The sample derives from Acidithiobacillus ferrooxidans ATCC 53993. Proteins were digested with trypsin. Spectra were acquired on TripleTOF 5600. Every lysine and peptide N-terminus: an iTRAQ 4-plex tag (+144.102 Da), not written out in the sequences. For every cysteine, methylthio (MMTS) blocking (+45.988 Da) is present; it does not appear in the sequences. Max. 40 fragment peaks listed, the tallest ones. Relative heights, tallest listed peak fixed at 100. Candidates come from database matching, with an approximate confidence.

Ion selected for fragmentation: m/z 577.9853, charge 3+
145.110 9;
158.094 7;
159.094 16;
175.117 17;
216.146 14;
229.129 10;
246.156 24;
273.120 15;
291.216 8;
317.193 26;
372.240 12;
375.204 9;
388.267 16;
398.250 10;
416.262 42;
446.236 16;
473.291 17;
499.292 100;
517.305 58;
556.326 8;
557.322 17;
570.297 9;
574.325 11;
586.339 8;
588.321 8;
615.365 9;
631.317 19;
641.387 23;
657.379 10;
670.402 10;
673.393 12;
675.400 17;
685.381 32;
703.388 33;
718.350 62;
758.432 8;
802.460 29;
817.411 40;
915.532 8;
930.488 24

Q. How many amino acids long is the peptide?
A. It contains 15 residues.

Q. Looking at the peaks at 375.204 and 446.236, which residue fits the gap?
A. The interval measures 71.032 and matches alanine (A), residue mass 71.037.

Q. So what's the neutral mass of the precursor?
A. Mass (neutral) 1730.934 Da, computed as (m/z − 1.00728) × 3.

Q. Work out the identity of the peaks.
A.
- 145.11: whole tag
- 158.09: y1-17
- 159.09: imm. W
- 175.12: y1
- 216.15: b1
- 229.13: y2-17
- 246.16: y2
- 273.12: internal SNA
- 317.19: b2
- 375.20: y3
- 388.27: a3
- 398.25: b3-18
- 416.26: b3
- 446.24: y4
- 499.29: b4-18
- 517.31: b4
- 631.32: y6
- 685.38: b5-18
- 703.39: b5
- 718.35: y7
- 802.46: b6
- 817.41: y8
- 915.53: b7
- 930.49: y9

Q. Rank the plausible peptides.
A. ATVTWVLVSNAAEAR
Chance of being right: 99%

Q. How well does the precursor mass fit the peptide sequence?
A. That is an error of -5.6 ppm, since the calculated m/z is 577.9885.

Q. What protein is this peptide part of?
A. Host attachment protein (DN052_05630, A0A2W1KT47), residues 2 to 16.

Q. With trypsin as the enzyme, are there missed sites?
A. Zero.